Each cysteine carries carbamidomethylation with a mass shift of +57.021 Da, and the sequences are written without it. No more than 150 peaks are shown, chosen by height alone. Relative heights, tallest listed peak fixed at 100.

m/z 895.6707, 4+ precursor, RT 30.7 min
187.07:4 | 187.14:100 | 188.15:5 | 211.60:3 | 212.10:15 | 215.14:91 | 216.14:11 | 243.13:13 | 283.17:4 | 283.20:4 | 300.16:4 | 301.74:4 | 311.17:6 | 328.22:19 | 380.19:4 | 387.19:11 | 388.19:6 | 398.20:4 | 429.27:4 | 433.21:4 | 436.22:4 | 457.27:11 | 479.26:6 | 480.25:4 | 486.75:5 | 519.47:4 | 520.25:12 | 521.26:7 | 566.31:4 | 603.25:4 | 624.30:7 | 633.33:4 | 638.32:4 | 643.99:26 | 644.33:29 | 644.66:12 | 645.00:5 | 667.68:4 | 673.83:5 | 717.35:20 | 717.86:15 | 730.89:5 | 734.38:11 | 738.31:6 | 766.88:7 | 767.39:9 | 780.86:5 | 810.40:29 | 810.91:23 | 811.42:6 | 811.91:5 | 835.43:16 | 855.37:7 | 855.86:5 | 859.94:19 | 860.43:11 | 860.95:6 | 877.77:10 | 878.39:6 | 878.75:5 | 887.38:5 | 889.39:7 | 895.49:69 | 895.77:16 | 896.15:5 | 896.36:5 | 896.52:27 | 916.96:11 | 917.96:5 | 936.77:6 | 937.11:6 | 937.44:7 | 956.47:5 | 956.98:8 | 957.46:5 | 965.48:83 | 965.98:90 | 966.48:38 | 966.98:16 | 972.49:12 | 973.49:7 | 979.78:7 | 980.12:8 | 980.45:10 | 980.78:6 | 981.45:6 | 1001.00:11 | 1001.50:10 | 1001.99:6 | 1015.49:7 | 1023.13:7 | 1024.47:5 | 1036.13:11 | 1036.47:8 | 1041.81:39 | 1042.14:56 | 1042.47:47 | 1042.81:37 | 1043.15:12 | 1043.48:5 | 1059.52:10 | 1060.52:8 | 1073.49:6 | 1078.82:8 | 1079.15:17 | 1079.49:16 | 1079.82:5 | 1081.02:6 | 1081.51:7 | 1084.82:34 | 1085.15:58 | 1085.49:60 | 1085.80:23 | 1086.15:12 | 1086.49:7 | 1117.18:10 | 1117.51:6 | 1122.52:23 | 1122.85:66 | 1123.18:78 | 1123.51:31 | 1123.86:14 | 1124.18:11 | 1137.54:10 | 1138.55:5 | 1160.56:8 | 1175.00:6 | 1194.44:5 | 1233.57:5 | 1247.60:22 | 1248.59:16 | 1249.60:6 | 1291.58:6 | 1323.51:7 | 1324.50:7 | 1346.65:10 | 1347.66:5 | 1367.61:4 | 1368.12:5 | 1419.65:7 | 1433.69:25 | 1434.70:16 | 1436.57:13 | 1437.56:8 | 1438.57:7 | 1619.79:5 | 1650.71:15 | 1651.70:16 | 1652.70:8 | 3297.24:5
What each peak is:
int. EG: 187.07
a2+: 187.14
a2+ M+1: 188.15
int. PN: 212.10
b2+: 215.14
b2+ M+1: 216.14
int. LE: 243.13
int. LEG: 300.16
int. PNV: 311.17
b3+: 328.22
int. PNVS: 398.20
y5+: 433.21
b4+: 457.27
y10++: 486.75
y6+: 520.25
y6+ M+1: 521.26
y13++: 624.30
y7+: 633.33
y20+++: 643.99
y20+++ M+1: 644.33
y20+++ M+2: 644.66
y20+++ M+3: 645.00
y21+++: 667.68
y14++: 673.83
y15++: 717.35
y15++ M+1: 717.86
y8+: 734.38
y16++: 766.88
y16++ M+1: 767.39
y17++: 810.40
y17++ M+1: 810.91
y9+: 835.43
y18++: 859.94
y19++: 916.96
y28+++: 936.77
y28+++ M+1: 937.11
y20-H2O++: 956.47
y20-NH3++: 956.98
y20++: 965.48
y20++ M+1: 965.98
y20++ M+2: 966.48
y20++ M+3: 966.98
y10+: 972.49
y10+ M+1: 973.49
y29+++: 979.78
y29+++ M+1: 980.12
y29+++ M+2: 980.45
y29+++ M+3: 980.78
y21++: 1001.00
y21++ M+1: 1001.50
b9+: 1015.49
b19++: 1024.47
y31+++: 1041.81
y31+++ M+1: 1042.14
y31+++ M+2: 1042.47
y31+++ M+3: 1042.81
y11+: 1059.52
y11+ M+1: 1060.52
y22++: 1081.02
y32+++: 1084.82
y32+++ M+1: 1085.15
y32+++ M+2: 1085.49
y33+++: 1122.52
y33+++ M+1: 1122.85
y33+++ M+2: 1123.18
y33+++ M+3: 1123.51
y12+: 1160.56
b11+: 1233.57
y13+: 1247.60
y14+: 1346.65
y14+ M+1: 1347.66
b13+: 1419.65
y15+: 1433.69
y15+ M+1: 1434.70
y17+: 1619.79
b15+: 1650.71
b15+ M+1: 1651.70
b15+ M+2: 1652.70
Leading candidate: TLLEGEESRMSGECAPNVSVSVSTSHTTISGGGSR
Est. probability: 99%
Molecular formula: C143H239N45O58S2; Theoretical neutral mass: 3578.6577 Da; Mass error: -1.1 ppm; Backbone bonds with an ion: 25 of 34; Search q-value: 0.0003; Protein match: Keratin, type II cytoskeletal 1 (KRT1, P04264); Position in protein: 484-518; Stretches of unproven order: T1-L2, G5-E6, S8-R9, M10-S11, G12-E13, G31-R35

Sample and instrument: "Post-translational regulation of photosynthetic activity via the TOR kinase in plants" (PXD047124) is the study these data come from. The biological source of the sample is Nicotiana benthamiana. Sample conditions: material: leaf. Proteolytic enzyme: trypsin. Fragment spectra were generated by HCD and measured on Q Exactive.